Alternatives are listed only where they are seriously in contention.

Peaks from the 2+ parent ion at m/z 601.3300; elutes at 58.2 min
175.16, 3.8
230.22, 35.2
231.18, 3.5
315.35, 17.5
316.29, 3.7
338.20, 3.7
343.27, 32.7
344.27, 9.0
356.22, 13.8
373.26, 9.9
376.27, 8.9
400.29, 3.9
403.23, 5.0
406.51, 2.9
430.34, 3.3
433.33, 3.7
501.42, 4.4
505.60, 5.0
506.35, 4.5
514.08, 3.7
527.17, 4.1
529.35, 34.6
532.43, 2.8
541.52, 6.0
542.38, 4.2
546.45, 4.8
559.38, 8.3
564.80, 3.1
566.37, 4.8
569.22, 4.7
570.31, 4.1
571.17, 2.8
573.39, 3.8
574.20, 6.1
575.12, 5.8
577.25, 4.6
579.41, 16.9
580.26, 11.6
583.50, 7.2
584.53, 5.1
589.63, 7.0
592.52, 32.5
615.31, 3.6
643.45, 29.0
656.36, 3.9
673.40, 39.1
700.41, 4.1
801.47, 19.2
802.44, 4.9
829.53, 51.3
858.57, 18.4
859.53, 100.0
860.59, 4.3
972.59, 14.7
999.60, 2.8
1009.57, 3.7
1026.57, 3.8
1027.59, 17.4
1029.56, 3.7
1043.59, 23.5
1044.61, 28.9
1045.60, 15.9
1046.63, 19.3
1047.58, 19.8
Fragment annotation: 175.16: y1, 373.26: y3, 559.38: y4, 673.40: y5, 859.53: y7, 430.34: y7++, 343.27: b1, 400.29: b2, 529.35: b3, 643.45: b4, 829.53: b5, 1027.59: b7, 356.22: y3-NH3, 656.36: y5-NH3, 1009.57: b7-H2O, 315.35: a1, 501.42: a3, 801.47: a5, 999.60: a7, 592.52: precursor-H2O++, 860.59: y7 iso1
Rank 1: (+229.16)-IGENWPTR
Estimated probability: 0.99
Chemical formula: C51[13C]4H85N14[15N]O15 | Monoisotopic mass: 1200.6454 Da | Precursor error: +0.0 ppm | Explained intensity: 55% | Bonds covered: 6 of 7 | From protein: RNA helicase aquarius (AQR, O60306) | Location: 527-534 | Observed mass: 1200.645 Da

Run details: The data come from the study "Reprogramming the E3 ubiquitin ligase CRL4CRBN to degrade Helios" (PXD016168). The sample material stems from Homo sapiens. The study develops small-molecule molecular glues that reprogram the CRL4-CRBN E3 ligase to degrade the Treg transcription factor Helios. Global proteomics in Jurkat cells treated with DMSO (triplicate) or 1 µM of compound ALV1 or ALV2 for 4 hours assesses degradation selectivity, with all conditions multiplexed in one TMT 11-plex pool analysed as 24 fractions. The digestion used trypsin. Instrument used: Orbitrap Fusion Lumos. Fragmentation used: CID. Fragment masses are of low resolution, good to about 0.5 m/z.